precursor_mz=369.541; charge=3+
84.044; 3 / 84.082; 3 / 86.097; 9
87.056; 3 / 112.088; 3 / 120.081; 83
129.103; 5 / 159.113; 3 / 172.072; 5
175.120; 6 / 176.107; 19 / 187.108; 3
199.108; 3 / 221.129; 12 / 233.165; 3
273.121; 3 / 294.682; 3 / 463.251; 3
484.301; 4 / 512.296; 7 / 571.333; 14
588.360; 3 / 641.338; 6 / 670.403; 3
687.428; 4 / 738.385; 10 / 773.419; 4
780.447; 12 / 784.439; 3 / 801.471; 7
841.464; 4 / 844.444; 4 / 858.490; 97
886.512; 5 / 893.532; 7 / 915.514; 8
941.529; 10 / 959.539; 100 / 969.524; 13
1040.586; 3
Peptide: FTGNVSIRGR, probability 0.99
PTMs: none; Calculated mass: 1105.5992 Da; Bond coverage: 6 of 9; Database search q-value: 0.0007; Protein's organism: Homo sapiens; Neutral mass: 1105.601 Da; Order not fixed by the main ion series: S6-G9
Peak labels:
  175.120 y1
  588.360 y5
  294.682 y5 2+
  687.428 y6
  801.471 y7
  858.490 y8
  959.539 y9
  484.301 y4-NH3
  571.333 y5-NH3
  670.403 y6-NH3
  784.439 y7-NH3
  841.464 y8-NH3
  941.529 y9-H2O
  221.129 a2
  159.113 int(VS-CO)
  172.072 int(GN)
  187.108 int(VS)
  273.121 int(TGN)
  86.097 immonium L/I
  87.056 immonium N
  112.088 immonium R-NH3
  120.081 immonium F

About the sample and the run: Taxonomy: Homo sapiens. Sample conditions: extract: MHC class I immunoprecipitated peptides. The peptides went into the measurement without being digested by a protease. Instrument = orbitrap.